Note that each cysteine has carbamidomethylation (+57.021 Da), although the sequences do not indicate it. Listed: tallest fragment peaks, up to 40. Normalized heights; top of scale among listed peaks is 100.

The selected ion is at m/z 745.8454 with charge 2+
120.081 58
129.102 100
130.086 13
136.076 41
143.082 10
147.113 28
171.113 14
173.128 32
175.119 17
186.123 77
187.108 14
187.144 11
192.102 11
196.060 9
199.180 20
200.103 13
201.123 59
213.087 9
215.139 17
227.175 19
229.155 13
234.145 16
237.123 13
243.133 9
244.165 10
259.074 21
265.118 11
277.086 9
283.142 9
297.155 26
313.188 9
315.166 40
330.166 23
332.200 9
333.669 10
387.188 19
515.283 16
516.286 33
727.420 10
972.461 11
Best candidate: EM[Oxidation]LEGFYEEISK
Conf.: strong
PTMs: oxidation on M2; Precursor error: +7.8 ppm; Backbone bonds with an ion: 4 of 11; Species: Homo sapiens; Neutral mass: 1489.676 Da
Fragment matches: y1-H2O 129.102; immonium F 120.081; immonium Y 136.076; y1 147.113; internal-EIS 330.166; b2-H2O 259.074; y2 234.145; y1-NH3 130.086; y8 972.461; b2-CH4SO 213.087; b2 277.086

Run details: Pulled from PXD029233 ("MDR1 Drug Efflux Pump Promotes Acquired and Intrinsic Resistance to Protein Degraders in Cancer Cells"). The specimen is from Homo sapiens. The proteins had been digested by trypsin. Fragmented using HCD.